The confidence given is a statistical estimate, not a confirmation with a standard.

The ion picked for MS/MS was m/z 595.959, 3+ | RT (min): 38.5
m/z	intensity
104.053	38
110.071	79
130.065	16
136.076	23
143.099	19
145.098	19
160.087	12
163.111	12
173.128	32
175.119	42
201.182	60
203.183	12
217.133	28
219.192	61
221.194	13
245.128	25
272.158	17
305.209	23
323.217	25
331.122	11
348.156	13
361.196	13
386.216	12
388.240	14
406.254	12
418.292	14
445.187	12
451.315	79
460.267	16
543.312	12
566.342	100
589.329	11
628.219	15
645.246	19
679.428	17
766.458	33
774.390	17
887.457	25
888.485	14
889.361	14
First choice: TNDQGEPFMSIDK[iTRAQ8plex], probability 99%
Theoretical neutral mass: 1784.8558 Da
Share of listed intensity explained: 34%
Bonds covered: 7 of 12
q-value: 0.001
Species: Penaeus vannamei
Neutral mass: 1784.855 Da
Order not fixed by the main ion series: T1-D3, Q4-E6, P7-F8
Peak annotations:
104.053	38	immonium M
110.071	79	none
130.065	16	none
136.076	23	none
143.099	19	none
145.098	19	none
160.087	12	none
163.111	12	none
173.128	32	none
175.119	42	none
201.182	60	none
203.183	12	none
217.133	28	none
219.192	61	none
221.194	13	none
245.128	25	none
272.158	17	none
305.209	23	tag ion
323.217	25	none
331.122	11	b3
348.156	13	none
361.196	13	none
386.216	12	none
388.240	14	none
406.254	12	none
418.292	14	none
445.187	12	none
451.315	79	y1
460.267	16	none
543.312	12	none
566.342	100	y2
589.329	11	none
628.219	15	b6-17
645.246	19	b6
679.428	17	y3
766.458	33	y4
774.390	17	none
887.457	25	none
888.485	14	none
889.361	14	b8

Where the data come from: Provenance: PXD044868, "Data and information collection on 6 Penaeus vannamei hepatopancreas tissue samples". Species of origin: Penaeus vannamei. Recorded for this sample: material: hepatopancreas; treatment: white spot syndrome virus infection; time: 12 h post infection. Digestion: trypsin. Instrument for these spectra: Q Exactive HF.